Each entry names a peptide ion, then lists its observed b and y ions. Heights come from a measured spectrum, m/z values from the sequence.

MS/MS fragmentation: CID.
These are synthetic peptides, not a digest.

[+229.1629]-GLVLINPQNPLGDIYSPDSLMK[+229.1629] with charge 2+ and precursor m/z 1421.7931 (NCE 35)
1924.07(50) b16
1906.98(70) y15
1837.04(70) b15
1778.92(70) y14
1673.98(70) b14
1664.88(350) y13
1567.82(30) y12
1560.89(190) b13
1454.74(170) y11
1445.87(20) b12
1397.72(60) y10
1388.85(90) b11
1282.69(430) y9
1278.70(30) y21^2
1275.76(50) b10
1222.16(10) y20^2
1178.71(430) b9
1172.62(50) y19^2
1169.61(300) y8
1116.08(20) y18^2
1064.67(170) b8
1006.54(350) y7
1002.52(40) y16^2
953.99(30) y15^2
936.61(40) b7
919.51(480) y6
889.96(10) y14^2
839.56(1000) b6
832.94(10) y13^2
822.46(50) y5
727.87(110) y11^2
725.51(700) b5
707.43(520) y4
620.40(40) y3
612.43(720) b4
507.32(100) y2
499.34(450) b3
400.28(70) b2

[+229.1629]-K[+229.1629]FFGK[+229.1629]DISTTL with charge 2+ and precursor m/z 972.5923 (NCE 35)
1410.87(20) b6
1357.76(100) y10
1295.84(10) b5
1210.69(50) y9
1063.62(60) y8
1006.60(10) y7
938.59(20) b4
907.04(130) b10^2
881.56(40) b3
856.52(130) b9^2
806.00(210) b8^2
762.48(210) b7^2
734.50(40) b2
705.94(1000) b6^2
649.34(10) y6
648.43(80) b5^2
587.43(110) b1

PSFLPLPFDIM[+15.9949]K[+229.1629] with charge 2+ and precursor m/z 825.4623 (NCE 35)
1318.76(30) y9
1274.65(20) b11
1205.68(1000) y8
1127.61(20) b10
1108.63(60) y7
1014.53(50) b9
995.54(760) y6
899.50(30) b8
898.49(30) y5
776.94(70) y11^2
752.43(50) b7
751.42(60) y4
733.42(40) y10^2
659.89(180) y9^2
655.38(240) b6
636.40(110) y3
603.34(320) y8^2
554.82(20) y7^2
542.30(70) b5
523.31(60) y2
498.28(280) y6^2
445.24(200) b4
376.28(60) y1
332.16(170) b3

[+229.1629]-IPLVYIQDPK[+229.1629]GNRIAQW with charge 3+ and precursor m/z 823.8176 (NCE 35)
1413.78(10) y10
1298.75(110) y9
1171.69(420) b8
1133.18(10) b16^2
1064.10(670) y16^2
1056.67(20) b7
1015.57(10) y15^2
959.03(20) y14^2
928.61(30) b6
909.50(40) y13^2
899.04(10) b12^2
844.44(20) y7
815.52(10) b5
787.42(10) y6
771.42(20) y11^2
707.39(20) y10^2
652.46(70) b4
649.88(1000) y9^2
553.39(30) b3
440.31(10) b2
343.25(90) b1